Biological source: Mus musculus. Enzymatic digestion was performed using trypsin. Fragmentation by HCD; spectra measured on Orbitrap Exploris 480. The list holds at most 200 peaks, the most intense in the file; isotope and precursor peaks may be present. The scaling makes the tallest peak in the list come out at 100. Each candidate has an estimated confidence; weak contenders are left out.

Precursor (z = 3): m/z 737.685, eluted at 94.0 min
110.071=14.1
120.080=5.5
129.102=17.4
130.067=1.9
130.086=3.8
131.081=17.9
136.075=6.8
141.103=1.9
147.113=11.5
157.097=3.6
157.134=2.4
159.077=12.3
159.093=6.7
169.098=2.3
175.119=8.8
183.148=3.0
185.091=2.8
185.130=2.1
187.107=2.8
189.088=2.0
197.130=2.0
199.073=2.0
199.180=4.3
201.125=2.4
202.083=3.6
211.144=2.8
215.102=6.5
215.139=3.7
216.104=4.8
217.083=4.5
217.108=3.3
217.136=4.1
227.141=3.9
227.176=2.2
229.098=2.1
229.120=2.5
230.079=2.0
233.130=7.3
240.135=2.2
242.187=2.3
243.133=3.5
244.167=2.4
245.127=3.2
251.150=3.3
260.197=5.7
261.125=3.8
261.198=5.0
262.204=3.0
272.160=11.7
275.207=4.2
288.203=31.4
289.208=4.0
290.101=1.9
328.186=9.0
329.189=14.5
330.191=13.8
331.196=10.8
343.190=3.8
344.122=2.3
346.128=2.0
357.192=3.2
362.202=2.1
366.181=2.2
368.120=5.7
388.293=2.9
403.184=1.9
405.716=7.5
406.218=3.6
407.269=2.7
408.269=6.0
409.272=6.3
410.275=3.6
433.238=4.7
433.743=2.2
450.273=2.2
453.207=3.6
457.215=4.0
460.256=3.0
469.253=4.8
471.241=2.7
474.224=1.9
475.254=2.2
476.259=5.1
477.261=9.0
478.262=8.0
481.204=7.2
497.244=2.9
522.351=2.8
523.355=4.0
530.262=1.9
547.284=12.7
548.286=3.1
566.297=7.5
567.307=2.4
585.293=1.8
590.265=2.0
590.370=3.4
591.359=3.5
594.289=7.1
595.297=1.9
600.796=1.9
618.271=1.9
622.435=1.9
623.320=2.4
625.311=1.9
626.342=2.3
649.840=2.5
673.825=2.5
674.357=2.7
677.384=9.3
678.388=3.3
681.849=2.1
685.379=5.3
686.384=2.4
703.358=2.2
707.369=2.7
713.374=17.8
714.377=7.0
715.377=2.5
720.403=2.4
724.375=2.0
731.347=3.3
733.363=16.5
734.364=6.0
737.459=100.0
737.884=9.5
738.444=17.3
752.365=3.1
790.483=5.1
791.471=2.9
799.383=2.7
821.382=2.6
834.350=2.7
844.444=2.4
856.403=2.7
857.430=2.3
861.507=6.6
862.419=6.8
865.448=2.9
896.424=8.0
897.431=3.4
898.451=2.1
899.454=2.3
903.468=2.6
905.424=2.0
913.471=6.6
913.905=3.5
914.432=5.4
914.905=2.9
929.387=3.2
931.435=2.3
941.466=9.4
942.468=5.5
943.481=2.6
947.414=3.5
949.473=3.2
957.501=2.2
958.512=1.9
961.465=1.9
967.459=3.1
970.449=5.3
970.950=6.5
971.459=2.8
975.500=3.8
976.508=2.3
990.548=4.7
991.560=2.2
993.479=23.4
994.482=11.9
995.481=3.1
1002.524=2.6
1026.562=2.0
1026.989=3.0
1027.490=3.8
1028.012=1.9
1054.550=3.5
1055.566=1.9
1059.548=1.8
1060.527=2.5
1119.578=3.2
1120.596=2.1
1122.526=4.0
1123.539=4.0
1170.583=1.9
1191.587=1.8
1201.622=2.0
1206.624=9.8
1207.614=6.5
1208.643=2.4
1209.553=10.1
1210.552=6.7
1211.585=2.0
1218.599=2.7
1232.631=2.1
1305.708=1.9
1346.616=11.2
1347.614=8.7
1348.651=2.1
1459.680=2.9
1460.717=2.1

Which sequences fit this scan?
SALLDDHLHSEPYWSGDLR (very strong, 99%)

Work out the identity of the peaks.
110.071 is immonium H | 131.081 is a2 | 136.075 is immonium Y | 159.077 is b2 | 159.093 is immonium W | 175.119 is y1 | 244.167 is a3 | 272.160 is b3 | 288.203 is y2 | 289.208 is y2 isotope | 368.120 is int(DDH) | 460.256 is y4 | 481.204 is int(LDDH) | 497.244 is y8(2+) | 530.262 is y5-17 | 547.284 is y5 | 548.286 is y5 isotope | 600.796 is b11-18(2+) | 733.363 is y6 | 734.364 is y6 isotope | 752.365 is b7 | 856.403 is y14(2+) | 865.448 is b8 | 896.424 is y7 | 897.431 is y7 isotope | 913.905 is y15(2+) | 970.449 is y16(2+) | 970.950 is y16(2+) isotope | 971.459 is y16(2+) 2nd isotope | 993.479 is y8 | 994.482 is y8 isotope | 995.481 is y8 2nd isotope | 1026.989 is y17(2+) | 1027.490 is y17(2+) isotope | 1122.526 is y9 | 1123.539 is y9 isotope | 1209.553 is y10 | 1210.552 is y10 isotope | 1346.616 is y11 | 1347.614 is y11 isotope | 1459.680 is y12
Probable second peptide in the scan: SPQRPFPMIDENNDVSEEALSSDIKK, 4+, precursor 737.36. Ions: 147.113 is y1 | 185.091 is b2 | 275.207 is y2 | 388.293 is y3 | 469.253 is b4 | 677.384 is y6 | 713.374 is b6 | 861.507 is y8 | 941.466 is b8 | 990.548 is y9 | 1054.550 is b9 | 1206.624 is y11